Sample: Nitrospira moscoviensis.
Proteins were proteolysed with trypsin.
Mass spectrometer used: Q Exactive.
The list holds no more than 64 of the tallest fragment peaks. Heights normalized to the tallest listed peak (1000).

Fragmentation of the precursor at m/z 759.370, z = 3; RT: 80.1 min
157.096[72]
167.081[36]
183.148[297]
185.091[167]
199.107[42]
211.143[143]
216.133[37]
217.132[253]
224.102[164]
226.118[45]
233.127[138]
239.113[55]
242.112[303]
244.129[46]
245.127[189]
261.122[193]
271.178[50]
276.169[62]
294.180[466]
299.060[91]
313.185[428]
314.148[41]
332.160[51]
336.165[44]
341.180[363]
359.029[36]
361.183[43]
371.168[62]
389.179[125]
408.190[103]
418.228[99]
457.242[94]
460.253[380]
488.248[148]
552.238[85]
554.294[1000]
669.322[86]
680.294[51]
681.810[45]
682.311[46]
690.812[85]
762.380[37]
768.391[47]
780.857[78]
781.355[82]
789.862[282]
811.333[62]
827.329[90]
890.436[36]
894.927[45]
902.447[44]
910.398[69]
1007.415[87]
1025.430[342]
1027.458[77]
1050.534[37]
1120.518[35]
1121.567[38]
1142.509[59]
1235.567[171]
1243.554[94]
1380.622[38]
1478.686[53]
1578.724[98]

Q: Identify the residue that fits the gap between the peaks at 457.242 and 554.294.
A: The distance between the peaks is 97.052, which fits the residue mass of proline (P), 97.053.

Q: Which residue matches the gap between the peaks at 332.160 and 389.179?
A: The two peaks differ by 57.019; this matches glycine (G), residue mass 57.021.

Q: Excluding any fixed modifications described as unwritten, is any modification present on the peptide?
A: Nope.

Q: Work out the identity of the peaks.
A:
294.180: y2
457.242: y3
554.294: y4
669.322: y5
768.391: y6
1142.509: y9
1243.554: y10
1380.622: y11
690.812: y11++
1578.724: y13
789.862: y13++
894.927: y15++
245.127: b2
332.160: b3
389.179: b4
488.248: b5
276.169: y2-H2O
681.810: y11-H2O++
780.857: y13-H2O++
781.355: y13-NH3++
314.148: b3-H2O
371.168: b4-H2O
217.132: a2
361.183: a4
460.253: a5
157.096: int GV
167.081: int PS-H2O
183.148: int PI-CO
185.091: int PS
199.107: int PT
211.143: int PI
224.102: int PSG-H2O
226.118: int SGV-H2O
233.127: int PY-CO
239.113: int TH
242.112: int PSG
244.129: int SGV
261.122: int PY
336.165: int PTH
341.180: int PSGV
408.190: int PYF
552.238: int PTHTD
680.294: int PTHTDQ
682.311: y11-H2O++ iso1

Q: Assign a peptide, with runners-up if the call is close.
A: {"FPSGVPIPTHTDQMVDPYFK": "confident"}

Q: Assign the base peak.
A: m/z 554.294: y4, the last 4 residues (PYFK), charge 1+.

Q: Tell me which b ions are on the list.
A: b2, b3, b4 and b5.